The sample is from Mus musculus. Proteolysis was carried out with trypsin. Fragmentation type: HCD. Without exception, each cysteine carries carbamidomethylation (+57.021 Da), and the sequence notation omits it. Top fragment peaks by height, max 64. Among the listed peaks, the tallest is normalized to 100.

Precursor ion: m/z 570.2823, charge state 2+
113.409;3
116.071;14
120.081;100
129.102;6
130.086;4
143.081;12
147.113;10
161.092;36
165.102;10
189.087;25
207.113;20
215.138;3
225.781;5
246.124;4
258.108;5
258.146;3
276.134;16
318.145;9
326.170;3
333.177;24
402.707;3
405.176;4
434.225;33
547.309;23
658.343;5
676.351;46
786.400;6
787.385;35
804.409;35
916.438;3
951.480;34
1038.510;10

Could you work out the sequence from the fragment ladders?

At charge 2+, a precursor m/z of 570.2823 gives a neutral mass of 1138.550 Da.

y-ion ladder, read starting at the C-terminus, from H2O plus a proton (19.018):
y1 147.113: +128.095 = K
y(n) 333.177: +186.064 = a gap that may be W, or A + D, or E + G (this step gives no order)
y(n) 434.225: +101.048 = T
y(n) 547.309: +113.084 = L/I
y(n) 676.351: +129.042 = E
y(n) 804.409: +128.058 = Q
y(n) 951.480: +147.071 = F
y(n) 1038.510: +87.030 = S
From the final y ion to the full peptide (MH+): 101.05 = T

These singly charged ions give only part of the sequence: TSFQELT[186.064 Da]K. L = Leu or Ile.

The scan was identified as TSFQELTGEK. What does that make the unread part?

186.064 = GE (calculated 186.064)
Peptide mass: 1138.551 Da (calculated).

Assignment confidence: 0.99
Fragment annotation: [(120.08, "immonium F"), (129.10, "y1-H2O"), (130.09, "y1-NH3"), (147.11, "y1"), (161.09, "a2"), (189.09, "b2"), (215.14, "LT internal"), (258.11, "QE internal"), (258.15, "y2-H2O"), (276.13, "FQ internal"), (318.15, "b3-H2O"), (333.18, "y3"), (402.71, "y7++"), (405.18, "FQE internal"), (434.23, "y4"), (547.31, "y5"), (658.34, "y6-H2O"), (676.35, "y6"), (786.40, "y7-H2O"), (787.39, "y7-NH3"), (804.41, "y7"), (951.48, "y8"), (1038.51, "y9")]